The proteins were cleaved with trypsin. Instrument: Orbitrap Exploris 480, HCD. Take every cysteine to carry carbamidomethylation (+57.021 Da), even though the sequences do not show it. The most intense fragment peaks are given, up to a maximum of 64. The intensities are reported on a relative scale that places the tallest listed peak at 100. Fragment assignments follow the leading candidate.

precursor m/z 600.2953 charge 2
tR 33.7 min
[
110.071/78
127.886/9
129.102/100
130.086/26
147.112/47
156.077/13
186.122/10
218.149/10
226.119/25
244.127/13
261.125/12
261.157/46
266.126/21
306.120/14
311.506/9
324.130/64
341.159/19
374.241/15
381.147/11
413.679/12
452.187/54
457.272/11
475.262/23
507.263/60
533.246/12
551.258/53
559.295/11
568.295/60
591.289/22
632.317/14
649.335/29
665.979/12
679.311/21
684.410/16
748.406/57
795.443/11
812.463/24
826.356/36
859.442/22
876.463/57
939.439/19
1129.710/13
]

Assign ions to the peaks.
147.112	y_1 +K
261.157	y_2 +N
374.241	y_3 +L
649.335	y_5 +QM(ox)
748.406	y_6 +V
876.463	y_7 +Q
507.263	y_8++ +H
324.130	b_3 +ADH
452.187	b_4 +Q
551.258	b_5 +V
679.311	b_6 +Q
826.356	b_7 +M(ox)
413.679	b_7++
939.439	b_8 +L
129.102	y_1-H2O
130.086	y_1-NH3
244.127	y_2-NH3
632.317	y_5-NH3
684.410	y_6-CH4SO
812.463	y_7-CH4SO
859.442	y_7-NH3
475.262	y_8-CH4SO++
306.120	b_3-H2O
533.246	b_5-H2O
568.295	parent-CH4SO++
591.289	parent-H2O++
261.125	int. M(ox)L
266.126	int. HQ
110.071	immonium H

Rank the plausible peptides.
ADHQVQM(ox)LNK
Certainty: very high
Other candidates: none

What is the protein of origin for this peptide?
Putative pseudoazurin (azu, Q52825, Rhizobium leguminosarum), residues 24 to 33; number of other genes with the same peptide: 2.

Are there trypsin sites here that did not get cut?
No, none.

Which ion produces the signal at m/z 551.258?
m/z 551.258 is b_5: the first 5 residues (ADHQV), charge 1+.

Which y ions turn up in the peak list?
y1, y2, y3, y5, y6, y7 and y8.